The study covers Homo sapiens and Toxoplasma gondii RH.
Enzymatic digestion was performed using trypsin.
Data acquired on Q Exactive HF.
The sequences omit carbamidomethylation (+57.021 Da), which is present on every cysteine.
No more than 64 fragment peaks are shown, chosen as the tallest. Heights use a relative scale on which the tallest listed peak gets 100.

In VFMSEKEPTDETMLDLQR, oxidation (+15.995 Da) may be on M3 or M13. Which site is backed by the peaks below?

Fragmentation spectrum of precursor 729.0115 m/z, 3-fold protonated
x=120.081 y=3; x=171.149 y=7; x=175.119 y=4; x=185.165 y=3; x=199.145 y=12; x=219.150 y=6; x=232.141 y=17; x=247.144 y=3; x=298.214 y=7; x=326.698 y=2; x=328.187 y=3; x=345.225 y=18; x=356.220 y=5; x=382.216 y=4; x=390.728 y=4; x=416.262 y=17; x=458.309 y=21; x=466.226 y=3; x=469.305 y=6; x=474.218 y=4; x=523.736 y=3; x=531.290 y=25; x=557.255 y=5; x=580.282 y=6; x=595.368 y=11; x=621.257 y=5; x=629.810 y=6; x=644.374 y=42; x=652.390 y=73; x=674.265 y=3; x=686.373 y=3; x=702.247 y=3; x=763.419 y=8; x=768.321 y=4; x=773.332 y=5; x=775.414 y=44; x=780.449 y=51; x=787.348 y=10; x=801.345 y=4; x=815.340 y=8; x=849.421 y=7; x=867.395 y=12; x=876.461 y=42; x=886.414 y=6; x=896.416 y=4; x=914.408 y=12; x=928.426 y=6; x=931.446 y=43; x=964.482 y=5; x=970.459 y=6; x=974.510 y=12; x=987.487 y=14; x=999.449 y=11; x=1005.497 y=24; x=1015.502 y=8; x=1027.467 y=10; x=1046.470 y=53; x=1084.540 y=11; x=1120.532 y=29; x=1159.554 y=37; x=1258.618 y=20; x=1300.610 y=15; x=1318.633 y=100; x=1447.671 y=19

The site is M3: VFM[+15.9949]SEKEPTDETMLDLQR. The modification must be on M3, not on M13, to fit y6 at 775.414, y7 at 876.461 and y11 at 1318.633.

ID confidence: 99%
Fragment annotation:
ion	m/z
F immonium	120.081
y1	175.119
a2	219.150
b2	247.144
y3	416.262
b8-NH3 2+	474.218
y4	531.290
y5	644.374
y6	775.414
b7	867.395
y7	876.461
y8-H2O	987.487
y8	1005.497
y9	1120.532
y11-H2O	1300.610
y11	1318.633
y12	1447.671